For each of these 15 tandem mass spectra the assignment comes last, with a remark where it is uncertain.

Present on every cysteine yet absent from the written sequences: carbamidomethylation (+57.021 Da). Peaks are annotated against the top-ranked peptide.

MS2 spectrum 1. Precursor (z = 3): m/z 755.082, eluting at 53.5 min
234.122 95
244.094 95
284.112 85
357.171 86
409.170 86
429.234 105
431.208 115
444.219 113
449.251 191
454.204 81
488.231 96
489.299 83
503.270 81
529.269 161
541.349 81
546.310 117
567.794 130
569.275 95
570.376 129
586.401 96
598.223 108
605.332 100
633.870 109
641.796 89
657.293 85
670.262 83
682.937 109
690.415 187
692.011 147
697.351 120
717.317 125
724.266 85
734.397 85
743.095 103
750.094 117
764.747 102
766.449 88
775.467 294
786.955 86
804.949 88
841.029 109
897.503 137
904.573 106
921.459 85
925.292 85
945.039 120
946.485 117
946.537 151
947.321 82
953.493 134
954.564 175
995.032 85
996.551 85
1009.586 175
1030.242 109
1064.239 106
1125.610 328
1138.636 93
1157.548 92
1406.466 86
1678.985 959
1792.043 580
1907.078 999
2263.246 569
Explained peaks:
570.376  y5
1009.586  y9
1138.636  y10
633.870  y11²⁺
690.415  y12²⁺
775.467  y14²⁺
1678.985  y15
1792.043  y16
1907.078  y17
244.094  b2
357.171  b3
1125.610  b10
766.449  y14-H2O²⁺
945.039  y17-H2O²⁺
454.204  b4-H2O
2263.246  precursor
Candidate: [+42.0106]-SNIDIEGILKELPNDGRIPK (prob. 90%)
Monoisotopic mass: 2262.2220 Da
Protein: Pyruvate kinase (MAH20.13, Q9FNN1)
Taxon: Arabidopsis thaliana

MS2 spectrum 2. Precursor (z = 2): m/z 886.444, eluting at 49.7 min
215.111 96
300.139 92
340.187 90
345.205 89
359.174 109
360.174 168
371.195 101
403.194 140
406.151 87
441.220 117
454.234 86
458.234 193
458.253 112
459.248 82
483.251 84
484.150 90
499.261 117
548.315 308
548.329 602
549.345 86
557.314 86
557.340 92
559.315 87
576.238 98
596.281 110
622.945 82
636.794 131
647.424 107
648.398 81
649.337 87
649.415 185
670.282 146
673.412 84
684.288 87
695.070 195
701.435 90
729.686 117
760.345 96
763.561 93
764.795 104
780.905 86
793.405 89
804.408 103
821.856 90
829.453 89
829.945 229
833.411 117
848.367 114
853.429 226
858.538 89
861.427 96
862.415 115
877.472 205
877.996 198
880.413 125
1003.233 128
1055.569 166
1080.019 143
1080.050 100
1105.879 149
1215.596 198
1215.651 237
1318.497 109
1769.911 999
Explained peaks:
548.329  y4
1055.569  y9
1215.596  y10
780.905  y13²⁺
359.174  b3
557.314  b5
441.220  b4-NH3
Candidate: NPFVVCGSTYVPIYR (prob. 90%)
Monoisotopic mass: 1770.8763 Da

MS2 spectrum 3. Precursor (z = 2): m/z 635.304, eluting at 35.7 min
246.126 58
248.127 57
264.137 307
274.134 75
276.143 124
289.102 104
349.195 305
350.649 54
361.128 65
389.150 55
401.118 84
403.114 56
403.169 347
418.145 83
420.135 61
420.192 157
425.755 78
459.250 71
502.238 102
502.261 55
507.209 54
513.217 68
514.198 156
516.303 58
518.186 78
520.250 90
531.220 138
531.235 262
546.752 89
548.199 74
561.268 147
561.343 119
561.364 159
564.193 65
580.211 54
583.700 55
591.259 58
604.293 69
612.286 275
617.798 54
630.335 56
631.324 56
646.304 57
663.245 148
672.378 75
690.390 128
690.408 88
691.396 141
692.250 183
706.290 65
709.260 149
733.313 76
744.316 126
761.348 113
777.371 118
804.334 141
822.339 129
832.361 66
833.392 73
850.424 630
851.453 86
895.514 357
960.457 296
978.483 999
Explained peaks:
690.408  y6
850.424  y7
978.483  y8
420.192  b3
580.211  b4
822.339  b6
672.378  y6-H2O
833.392  y7-NH3
960.457  y8-H2O
804.334  b6-H2O
264.137  a2
531.220  QCLE internal
Candidate: YQQCLETISK (prob. 80%)

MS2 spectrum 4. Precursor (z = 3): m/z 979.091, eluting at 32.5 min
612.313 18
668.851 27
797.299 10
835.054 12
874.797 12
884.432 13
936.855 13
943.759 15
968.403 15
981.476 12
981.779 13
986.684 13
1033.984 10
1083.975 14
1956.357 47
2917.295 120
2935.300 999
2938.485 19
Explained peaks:
797.299  y6
981.476  b8
612.313  b10²⁺
668.851  b11²⁺
Candidate: CLGHFTKHEILSDDNAWNCENCSK (prob. 60%)

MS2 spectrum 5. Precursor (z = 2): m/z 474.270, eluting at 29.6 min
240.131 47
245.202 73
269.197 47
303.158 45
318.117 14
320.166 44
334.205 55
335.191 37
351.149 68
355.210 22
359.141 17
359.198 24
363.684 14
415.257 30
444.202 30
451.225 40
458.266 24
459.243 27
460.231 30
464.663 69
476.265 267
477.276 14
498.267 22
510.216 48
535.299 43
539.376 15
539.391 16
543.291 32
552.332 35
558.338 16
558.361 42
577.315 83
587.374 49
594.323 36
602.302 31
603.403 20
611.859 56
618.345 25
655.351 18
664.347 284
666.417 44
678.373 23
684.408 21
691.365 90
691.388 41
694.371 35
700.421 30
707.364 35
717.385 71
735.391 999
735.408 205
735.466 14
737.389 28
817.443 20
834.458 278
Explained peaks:
476.265  y4
577.315  y5
664.347  y6
735.391  y7
834.458  y8
459.243  y4-NH3
717.385  y7-H2O
359.198  y7-H2O²⁺
817.443  y8-NH3
Candidate: LVASTPFGR (prob. 99%)
Monoisotopic mass: 946.5236 Da

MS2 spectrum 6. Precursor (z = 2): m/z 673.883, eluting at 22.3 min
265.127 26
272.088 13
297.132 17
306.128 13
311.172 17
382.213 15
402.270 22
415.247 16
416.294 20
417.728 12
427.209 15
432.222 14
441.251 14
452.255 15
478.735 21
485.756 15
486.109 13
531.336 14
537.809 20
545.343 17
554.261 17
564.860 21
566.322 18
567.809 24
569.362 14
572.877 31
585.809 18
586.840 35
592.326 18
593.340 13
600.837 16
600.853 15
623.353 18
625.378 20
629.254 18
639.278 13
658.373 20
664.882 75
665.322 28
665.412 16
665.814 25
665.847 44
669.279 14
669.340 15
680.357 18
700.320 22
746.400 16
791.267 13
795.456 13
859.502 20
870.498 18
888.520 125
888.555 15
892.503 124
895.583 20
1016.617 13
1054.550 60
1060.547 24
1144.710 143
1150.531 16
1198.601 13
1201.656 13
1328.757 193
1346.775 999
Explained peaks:
416.294  y4
545.343  y5
888.520  y8
1016.617  y9
1144.710  y10
600.837  b11²⁺
441.251  b4-H2O
485.756  b9-H2O²⁺
592.326  b11-NH3²⁺
664.882  precursor-H2O²⁺
1346.775  precursor
Candidate: SDKKTEIEGLVK (prob. 90%)
Monoisotopic mass: 1345.7453 Da

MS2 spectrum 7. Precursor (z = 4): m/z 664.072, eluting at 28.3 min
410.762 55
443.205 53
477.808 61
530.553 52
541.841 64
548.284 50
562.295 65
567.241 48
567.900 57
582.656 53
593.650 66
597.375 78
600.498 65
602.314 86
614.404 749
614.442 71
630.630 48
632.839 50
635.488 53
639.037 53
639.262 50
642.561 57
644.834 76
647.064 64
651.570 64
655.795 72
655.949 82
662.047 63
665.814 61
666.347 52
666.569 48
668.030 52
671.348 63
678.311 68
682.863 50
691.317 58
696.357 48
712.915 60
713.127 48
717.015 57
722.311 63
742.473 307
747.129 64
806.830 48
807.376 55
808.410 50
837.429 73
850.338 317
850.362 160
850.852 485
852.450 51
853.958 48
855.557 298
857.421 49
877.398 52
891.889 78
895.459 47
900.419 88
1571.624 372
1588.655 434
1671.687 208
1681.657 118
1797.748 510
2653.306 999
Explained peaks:
614.404  y5
742.473  y6
855.557  y7
477.808  y8²⁺
541.841  y9²⁺
1571.624  b14
850.338  b15²⁺
597.375  y5-NH3
1681.657  b15-H2O
Candidate: SGSWAHDRDEGDEEQVLQPTIKR (prob. 60%)

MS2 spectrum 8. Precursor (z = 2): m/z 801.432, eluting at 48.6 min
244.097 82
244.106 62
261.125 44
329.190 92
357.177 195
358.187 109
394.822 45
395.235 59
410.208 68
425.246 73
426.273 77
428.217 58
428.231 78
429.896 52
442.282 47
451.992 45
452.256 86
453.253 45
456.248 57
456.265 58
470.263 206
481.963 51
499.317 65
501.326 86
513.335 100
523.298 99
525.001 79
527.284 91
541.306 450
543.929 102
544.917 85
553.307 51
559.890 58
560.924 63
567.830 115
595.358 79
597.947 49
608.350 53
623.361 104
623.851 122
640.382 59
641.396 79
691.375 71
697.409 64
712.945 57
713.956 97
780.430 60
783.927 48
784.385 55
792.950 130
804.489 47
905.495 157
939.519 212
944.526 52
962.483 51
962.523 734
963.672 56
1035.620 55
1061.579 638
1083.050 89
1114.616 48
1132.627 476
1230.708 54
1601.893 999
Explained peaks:
691.375  y5
905.495  y7
453.253  y7²⁺
962.523  y8
1061.579  y9
1132.627  y10
623.361  y11²⁺
244.097  b3
357.177  b4
470.263  b5
541.306  b6
640.382  b7
697.409  b8
944.526  y8-H2O
1114.616  y10-H2O
452.256  b5-H2O
523.298  b6-H2O
780.430  b9-H2O
1601.893  precursor
Candidate: DGALLAVGTLCDKLR (prob. 90%)
Monoisotopic mass: 1600.8607 Da

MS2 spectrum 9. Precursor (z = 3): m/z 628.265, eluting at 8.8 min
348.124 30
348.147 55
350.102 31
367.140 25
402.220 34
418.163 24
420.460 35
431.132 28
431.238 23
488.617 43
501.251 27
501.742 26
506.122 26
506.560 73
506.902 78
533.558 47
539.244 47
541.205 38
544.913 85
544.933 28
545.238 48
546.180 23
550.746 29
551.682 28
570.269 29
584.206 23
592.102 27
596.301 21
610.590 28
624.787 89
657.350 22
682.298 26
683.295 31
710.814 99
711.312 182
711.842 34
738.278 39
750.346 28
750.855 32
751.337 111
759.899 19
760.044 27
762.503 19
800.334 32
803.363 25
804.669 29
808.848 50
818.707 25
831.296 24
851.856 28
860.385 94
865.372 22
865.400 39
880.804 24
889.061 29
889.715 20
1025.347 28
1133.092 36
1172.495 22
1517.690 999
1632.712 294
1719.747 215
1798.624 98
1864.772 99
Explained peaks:
431.238  y3
402.220  y6²⁺
624.787  y10²⁺
682.298  y11²⁺
710.814  y12²⁺
1517.690  y13
506.560  y13³⁺
1632.712  y14
1719.747  y15
860.385  y15²⁺
501.251  y4-NH3
657.350  y5-NH3
750.346  y13-H2O²⁺
851.856  y15-NH3²⁺
348.124  b3-H2O
Candidate: YSDPGDNESDERSQQR (prob. 90%)
Monoisotopic mass: 1881.7725 Da

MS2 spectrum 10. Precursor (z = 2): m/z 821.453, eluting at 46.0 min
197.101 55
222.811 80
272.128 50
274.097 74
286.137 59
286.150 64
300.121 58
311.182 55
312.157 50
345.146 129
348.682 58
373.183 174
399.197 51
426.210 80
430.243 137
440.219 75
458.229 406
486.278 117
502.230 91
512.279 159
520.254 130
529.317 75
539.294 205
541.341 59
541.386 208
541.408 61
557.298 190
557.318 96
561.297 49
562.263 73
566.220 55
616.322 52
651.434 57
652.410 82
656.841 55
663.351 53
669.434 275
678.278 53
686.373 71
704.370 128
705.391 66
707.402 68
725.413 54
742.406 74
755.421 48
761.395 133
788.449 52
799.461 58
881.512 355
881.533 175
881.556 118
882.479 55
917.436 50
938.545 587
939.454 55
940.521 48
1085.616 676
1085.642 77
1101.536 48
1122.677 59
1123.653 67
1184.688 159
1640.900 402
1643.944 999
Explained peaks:
541.386  y5
669.434  y6
881.512  y8
938.545  y9
1085.616  y10
1184.688  y11
458.229  b5
557.298  b6
704.370  b7
761.395  b8
1101.536  b11
652.410  y6-NH3
440.219  b5-H2O
539.294  b6-H2O
686.373  b7-H2O
345.146  ASGE internal
Candidate: LASGEVFGPDQPIALK (prob. 90%)
Monoisotopic mass: 1640.8774 Da

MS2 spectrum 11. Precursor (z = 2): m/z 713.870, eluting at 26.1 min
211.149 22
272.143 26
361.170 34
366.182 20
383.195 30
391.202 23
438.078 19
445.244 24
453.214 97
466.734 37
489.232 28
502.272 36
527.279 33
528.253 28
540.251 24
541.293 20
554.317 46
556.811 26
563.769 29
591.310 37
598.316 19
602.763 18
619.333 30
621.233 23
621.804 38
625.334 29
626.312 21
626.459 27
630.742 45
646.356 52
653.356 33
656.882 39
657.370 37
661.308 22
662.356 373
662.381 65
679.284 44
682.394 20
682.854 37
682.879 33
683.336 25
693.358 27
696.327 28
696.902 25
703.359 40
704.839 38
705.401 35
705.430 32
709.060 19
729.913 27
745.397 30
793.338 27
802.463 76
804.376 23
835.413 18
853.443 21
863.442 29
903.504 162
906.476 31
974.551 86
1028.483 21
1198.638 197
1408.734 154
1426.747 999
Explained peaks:
802.463  y8
903.504  y9
974.551  y10
1198.638  y12
453.214  b4
391.202  b8²⁺
591.310  y12-NH3²⁺
1426.747  precursor
Candidate: DISHATGVAEGTIR (prob. 90%)
Monoisotopic mass: 1425.7212 Da

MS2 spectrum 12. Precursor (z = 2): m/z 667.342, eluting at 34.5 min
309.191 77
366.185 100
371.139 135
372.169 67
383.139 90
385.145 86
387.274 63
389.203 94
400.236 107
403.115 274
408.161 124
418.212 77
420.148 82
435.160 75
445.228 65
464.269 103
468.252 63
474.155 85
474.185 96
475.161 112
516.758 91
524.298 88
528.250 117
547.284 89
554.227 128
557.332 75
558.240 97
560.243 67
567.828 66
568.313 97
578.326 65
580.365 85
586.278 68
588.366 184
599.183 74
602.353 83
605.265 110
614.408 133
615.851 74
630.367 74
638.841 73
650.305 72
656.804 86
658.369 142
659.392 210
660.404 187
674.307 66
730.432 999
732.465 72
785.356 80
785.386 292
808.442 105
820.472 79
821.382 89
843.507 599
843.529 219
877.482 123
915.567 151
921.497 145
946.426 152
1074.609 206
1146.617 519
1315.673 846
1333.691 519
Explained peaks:
387.274  y3
659.392  y6
730.432  y7
843.507  y8
403.115  b3-NH3
474.155  b4-NH3
Candidate: QMCAIAASNVIR (prob. 90%)
Monoisotopic mass: 1332.6642 Da

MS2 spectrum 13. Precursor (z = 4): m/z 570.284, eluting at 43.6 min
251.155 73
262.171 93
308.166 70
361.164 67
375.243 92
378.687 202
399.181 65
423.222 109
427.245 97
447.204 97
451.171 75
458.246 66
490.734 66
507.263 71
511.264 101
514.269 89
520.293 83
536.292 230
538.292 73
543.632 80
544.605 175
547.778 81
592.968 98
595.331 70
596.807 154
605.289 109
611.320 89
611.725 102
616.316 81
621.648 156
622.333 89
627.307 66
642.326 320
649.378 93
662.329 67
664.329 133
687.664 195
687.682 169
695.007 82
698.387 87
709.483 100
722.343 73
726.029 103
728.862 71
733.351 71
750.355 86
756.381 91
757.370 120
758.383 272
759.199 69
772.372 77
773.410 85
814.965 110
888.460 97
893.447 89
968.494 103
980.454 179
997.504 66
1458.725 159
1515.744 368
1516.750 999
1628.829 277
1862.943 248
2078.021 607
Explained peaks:
642.326  y5
378.687  y6²⁺
980.454  y8
490.734  y8²⁺
1458.725  y12
1515.744  y13
758.383  y13²⁺
1628.829  y14
888.460  y15²⁺
1862.943  y16
621.648  y16³⁺
664.329  y18³⁺
2078.021  y19
Candidate: SISGASFIGHLDLSHNHLCGR (prob. 99%)
Monoisotopic mass: 2277.1073 Da

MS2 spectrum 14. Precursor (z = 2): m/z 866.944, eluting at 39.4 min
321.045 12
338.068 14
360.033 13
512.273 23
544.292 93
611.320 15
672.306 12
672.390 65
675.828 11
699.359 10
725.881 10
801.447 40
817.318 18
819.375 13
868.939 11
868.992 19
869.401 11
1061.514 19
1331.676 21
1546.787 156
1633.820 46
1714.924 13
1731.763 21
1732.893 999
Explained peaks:
544.292  y5
672.390  y6
801.447  y7
611.320  y10²⁺
675.828  y11²⁺
1546.787  y13
1633.820  y14
512.273  b5
672.306  b6
819.375  b7
1061.514  b9
1732.893  precursor
Candidate: VSPVECFLEKPNTGR (prob. 99%)
Monoisotopic mass: 1731.8614 Da

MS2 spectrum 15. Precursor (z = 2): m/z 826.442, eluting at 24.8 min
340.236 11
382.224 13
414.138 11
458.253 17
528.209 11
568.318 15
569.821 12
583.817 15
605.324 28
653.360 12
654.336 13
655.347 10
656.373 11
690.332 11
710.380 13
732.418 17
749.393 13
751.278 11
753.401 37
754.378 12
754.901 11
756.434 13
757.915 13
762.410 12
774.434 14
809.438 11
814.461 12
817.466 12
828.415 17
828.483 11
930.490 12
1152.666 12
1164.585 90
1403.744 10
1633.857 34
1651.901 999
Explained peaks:
605.324  y5
757.915  y13²⁺
753.401  b13²⁺
458.253  y4-H2O
749.393  y13-NH3²⁺
Candidate: HIQLAVRNDEELSK (prob. 60%)

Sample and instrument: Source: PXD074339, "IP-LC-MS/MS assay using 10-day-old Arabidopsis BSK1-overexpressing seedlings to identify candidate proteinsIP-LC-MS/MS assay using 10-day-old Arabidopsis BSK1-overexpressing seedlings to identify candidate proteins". Organism: Arabidopsis thaliana. Sample conditions: material: seedlings; time: 10 days; extract: anti-GFP immunoprecipitation. Digestion enzyme: trypsin. Mass spectrometer timsTOF Pro, fragmentation CID.